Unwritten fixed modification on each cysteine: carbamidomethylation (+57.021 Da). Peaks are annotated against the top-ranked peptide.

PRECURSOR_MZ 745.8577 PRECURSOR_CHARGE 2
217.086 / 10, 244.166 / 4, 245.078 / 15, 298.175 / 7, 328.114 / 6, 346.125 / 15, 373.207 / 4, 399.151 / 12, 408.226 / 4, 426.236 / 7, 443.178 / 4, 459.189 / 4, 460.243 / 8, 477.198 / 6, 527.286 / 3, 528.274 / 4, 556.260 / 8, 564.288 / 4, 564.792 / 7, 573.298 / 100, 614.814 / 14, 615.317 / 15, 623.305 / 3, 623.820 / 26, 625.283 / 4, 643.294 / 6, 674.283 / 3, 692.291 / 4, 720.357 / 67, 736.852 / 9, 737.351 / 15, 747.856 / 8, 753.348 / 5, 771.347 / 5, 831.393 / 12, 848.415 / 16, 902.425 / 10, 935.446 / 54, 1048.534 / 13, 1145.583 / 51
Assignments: y2 at 244.166 | y3 at 373.207 | y4 at 460.243 | y5 at 623.305 | y6 at 720.357 | y7 at 848.415 | y8 at 935.446 | y9 at 1048.534 | y10 at 1145.583 | y10^2+ at 573.298 | y11^2+ at 623.820 | b2 at 245.078 | b3 at 346.125 | b4 at 443.178 | b5 at 556.260 | b6 at 643.294 | b7 at 771.347 | y7-17 at 831.393 | y10-18^2+ at 564.288 | y11-18^2+ at 614.814 | b3-18 at 328.114 | b6-18 at 625.283 | b7-18 at 753.348 | a2 at 217.086 | prec-18^2+ at 736.852 | prec-17^2+ at 737.351 | int(PIS) at 298.175 | int(PISQ) at 426.236 | int(PYSE) at 477.198 | y11-18^2+ isotope at 615.317
Putative peptide: DETPISQPYSEPK, firm
Modifications: none
Calculated monoisotopic mass: 1489.6937 Da
Mass error: +4.8 ppm
Bond coverage: 10 of 12
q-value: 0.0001
Precursor neutral mass: 1489.701 Da
Residues whose order the peaks leave open: D1-E2, P12-K13

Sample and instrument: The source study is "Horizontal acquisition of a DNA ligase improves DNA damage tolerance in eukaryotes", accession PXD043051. Source species: Adineta vaga. The sample: material: whole animal soluble protein extract. Digestion: trypsin. Source instrument: timsTOF Pro.